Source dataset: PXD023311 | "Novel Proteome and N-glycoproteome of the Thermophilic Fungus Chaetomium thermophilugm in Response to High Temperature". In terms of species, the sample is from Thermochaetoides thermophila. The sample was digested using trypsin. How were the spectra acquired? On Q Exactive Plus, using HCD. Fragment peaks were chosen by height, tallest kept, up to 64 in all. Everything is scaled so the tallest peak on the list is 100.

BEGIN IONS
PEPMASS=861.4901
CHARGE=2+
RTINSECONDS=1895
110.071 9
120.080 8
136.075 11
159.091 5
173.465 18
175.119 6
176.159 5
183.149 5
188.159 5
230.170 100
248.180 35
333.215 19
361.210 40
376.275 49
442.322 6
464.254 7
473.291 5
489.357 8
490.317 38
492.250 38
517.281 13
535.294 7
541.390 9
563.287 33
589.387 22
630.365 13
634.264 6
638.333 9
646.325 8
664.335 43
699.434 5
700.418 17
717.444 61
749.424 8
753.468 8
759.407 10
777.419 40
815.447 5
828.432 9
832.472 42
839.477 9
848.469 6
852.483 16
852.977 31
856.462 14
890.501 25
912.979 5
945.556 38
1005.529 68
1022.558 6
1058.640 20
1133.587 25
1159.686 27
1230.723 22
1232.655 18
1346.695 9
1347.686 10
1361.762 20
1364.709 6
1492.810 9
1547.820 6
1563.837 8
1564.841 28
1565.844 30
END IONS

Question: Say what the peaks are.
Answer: 230.170 -> intact tag | 333.215 -> a1 | 361.210 -> b1 | 376.275 -> y1 | 464.254 -> a2 | 490.317 -> y2 | 492.250 -> b2 | 535.294 -> a3 | 563.287 -> b3 | 589.387 -> y3 | 646.325 -> b4-H2O | 664.335 -> b4 | 699.434 -> y4-H2O | 700.418 -> y4-NH3 | 717.444 -> y4 | 749.424 -> a5 | 759.407 -> b5-H2O | 777.419 -> b5 | 815.447 -> y5-NH3 | 832.472 -> y5 | 852.483 -> parent-H2O^2+ | 852.977 -> parent-NH3^2+ | 890.501 -> b6 | 945.556 -> y6 | 1005.529 -> b7 | 1058.640 -> y7 | 1133.587 -> b8 | 1159.686 -> y8 | 1230.723 -> y9 | 1232.655 -> b9 | 1346.695 -> b10 | 1347.686 -> b10 isotope | 1361.762 -> y10

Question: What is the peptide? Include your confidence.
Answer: [+229.1629]-MMATLLDQVNK[+229.1629]
Probability: 0.99
Lower-ranked matches: none